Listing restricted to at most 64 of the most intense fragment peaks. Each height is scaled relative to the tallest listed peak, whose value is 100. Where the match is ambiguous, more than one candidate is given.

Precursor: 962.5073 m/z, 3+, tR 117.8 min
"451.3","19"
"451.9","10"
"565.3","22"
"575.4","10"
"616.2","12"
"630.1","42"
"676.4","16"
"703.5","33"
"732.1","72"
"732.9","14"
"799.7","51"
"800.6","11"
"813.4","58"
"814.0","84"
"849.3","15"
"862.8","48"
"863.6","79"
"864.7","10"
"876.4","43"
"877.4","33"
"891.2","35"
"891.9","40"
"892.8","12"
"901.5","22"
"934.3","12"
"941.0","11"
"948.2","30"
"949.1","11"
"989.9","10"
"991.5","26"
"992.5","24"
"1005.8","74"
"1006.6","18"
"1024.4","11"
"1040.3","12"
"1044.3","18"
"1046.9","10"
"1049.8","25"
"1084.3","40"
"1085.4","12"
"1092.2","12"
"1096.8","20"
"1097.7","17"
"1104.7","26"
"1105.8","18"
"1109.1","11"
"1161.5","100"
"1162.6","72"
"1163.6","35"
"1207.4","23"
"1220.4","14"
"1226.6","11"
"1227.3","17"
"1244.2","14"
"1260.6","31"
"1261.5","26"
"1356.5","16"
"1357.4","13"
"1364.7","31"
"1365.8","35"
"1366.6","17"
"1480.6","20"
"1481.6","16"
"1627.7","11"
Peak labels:
y5+	676.4
y7+	876.4
y8+	991.5
y9+	1104.7
y10+	1161.5
y11+	1260.6
y13+	1480.6
y14+	1627.7
y19++	1207.4
b4+	901.5
b4++	451.3
b6++	565.3
b7++	630.1
b8++	703.5
b10++	813.4
b11++	862.8
b12++	891.9
b13++	948.2
b14++	1005.8
b18++	1226.6
b20++	1356.5
b15-H2O++	1040.3
b16-H2O++	1096.8
b9++ or y13-H2O++	732.1
y10+ M+1	1162.6
y11+ M+1	1261.5
y13+ M+1	1481.6
Sequence: [+229.1629]-NEK[+229.1629]APMEFGYVGIDSILEQMR [very strong, 99%]
Theoretical neutral mass: 2884.4869 Da | Error: +4.6 ppm | Bonds covered: 13 of 20 | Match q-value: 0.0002 | Protein: Septin-9 (Septin9, Q80UG5) | Stretches of unproven order: N1-E2, K3-A4, P5-M6, G9-Y10, S15-I16, L17-E18, Q19-M20

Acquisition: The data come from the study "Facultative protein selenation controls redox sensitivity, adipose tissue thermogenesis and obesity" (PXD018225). Taxon: Mus musculus. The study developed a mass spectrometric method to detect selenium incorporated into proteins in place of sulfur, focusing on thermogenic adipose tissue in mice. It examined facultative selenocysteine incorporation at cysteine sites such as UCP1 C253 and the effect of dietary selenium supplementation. The digestion used trypsin. Instrument: LTQ Orbitrap Velos; fragmentation: CID. Expect fragment mass errors of up to 0.5 m/z.